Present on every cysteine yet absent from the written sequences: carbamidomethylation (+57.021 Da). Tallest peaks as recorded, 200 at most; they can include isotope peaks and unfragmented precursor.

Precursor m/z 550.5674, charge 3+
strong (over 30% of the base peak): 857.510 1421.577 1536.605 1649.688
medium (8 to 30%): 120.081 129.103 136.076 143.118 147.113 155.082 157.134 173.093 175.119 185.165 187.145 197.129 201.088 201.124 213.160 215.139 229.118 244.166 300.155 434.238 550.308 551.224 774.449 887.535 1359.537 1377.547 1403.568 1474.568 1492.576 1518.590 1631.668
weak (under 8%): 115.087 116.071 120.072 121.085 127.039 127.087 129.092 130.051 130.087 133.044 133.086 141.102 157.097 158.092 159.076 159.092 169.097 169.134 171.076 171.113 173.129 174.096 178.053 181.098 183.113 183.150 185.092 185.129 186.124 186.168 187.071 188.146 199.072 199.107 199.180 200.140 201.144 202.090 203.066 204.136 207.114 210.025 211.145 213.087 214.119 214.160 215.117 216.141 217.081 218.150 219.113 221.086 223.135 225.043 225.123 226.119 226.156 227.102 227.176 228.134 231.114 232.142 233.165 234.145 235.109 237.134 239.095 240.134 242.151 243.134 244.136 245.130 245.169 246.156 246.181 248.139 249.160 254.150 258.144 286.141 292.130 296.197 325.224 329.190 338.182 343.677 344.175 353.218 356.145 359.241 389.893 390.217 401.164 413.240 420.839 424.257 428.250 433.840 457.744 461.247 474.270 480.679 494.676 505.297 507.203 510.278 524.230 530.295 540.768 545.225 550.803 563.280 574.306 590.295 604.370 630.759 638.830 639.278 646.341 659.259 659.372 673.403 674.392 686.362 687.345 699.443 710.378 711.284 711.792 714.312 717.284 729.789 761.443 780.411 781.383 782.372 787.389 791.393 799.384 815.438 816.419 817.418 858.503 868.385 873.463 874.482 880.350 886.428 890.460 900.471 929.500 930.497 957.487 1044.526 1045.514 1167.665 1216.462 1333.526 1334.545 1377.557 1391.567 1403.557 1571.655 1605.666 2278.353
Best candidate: no reliable match
Neutral mass: 1648.680 Da

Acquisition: The sample under study is from Verticillium dahliae JR2. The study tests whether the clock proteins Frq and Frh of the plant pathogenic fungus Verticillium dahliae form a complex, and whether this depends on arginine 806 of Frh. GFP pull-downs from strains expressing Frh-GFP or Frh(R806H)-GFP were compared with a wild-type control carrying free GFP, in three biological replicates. The sample: strain: JR2; material: mycelium; medium: simulated xylem medium; time: 2 days; extract: GFP pull-down eluate. Protease for the digest: trypsin. The mass spectrometer was Q Exactive HF. Fragment peaks have been charge-reduced to 1+ wherever their charge could be determined.